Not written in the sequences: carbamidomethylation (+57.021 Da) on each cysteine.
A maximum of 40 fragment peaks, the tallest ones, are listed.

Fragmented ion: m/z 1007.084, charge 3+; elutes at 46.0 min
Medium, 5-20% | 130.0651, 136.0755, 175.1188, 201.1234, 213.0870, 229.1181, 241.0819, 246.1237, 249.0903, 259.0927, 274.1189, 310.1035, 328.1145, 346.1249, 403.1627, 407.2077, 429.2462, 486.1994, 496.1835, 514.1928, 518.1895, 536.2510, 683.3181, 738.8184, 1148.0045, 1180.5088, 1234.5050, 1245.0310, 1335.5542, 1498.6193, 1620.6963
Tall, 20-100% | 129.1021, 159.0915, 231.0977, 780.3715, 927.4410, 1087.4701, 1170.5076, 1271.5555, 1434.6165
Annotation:
  136.08 immonium Y
  159.09 immonium W
  175.12 y1
  231.10 a2
  241.08 b2-H2O
  246.12 internal SW-CO
  249.09 internal TM[Oxidation]
  259.09 b2
  274.12 internal SW
  328.11 b3-H2O
  346.12 b3
  403.16 internal ESW
  407.21 y3
  429.25 internal KGDK
  514.19 b4-H2O
  518.19 internal SWED
  536.25 y4
  683.32 y5
  780.37 y6
  927.44 y7
  1087.47 y8
  1170.51 y9-CH4SO
  1234.51 y9
  1271.56 y10-CH4SO
  1335.55 b11
  1434.62 y11-CH4SO
  1498.62 y11
  1620.70 y12-CH4SO
Proposed peptide: EESWEDMKGDKWYTM[Oxidation]CFPFEMTR (99%)
Mods: oxidation on M15; Formula: C133H187N31O42S4; Calculated monoisotopic mass: 3018.2333 Da; Matched intensity: 82%; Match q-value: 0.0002; Protein: Uncharacterized protein (CUB97_08005, A0A2D3M5J7); Location: 408-430; Measured neutral mass: 3018.230 Da; Residues the ladder does not order: W4-K11, Y13-T14, M21-T22

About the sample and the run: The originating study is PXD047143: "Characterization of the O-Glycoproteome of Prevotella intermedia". Biological source: Prevotella intermedia ATCC 25611 = DSM 20706. Conditions of this sample: strain: ATCC 25611. Digestion was done with trypsin. The mass spectrometer used for acquisition was Orbitrap Fusion Lumos.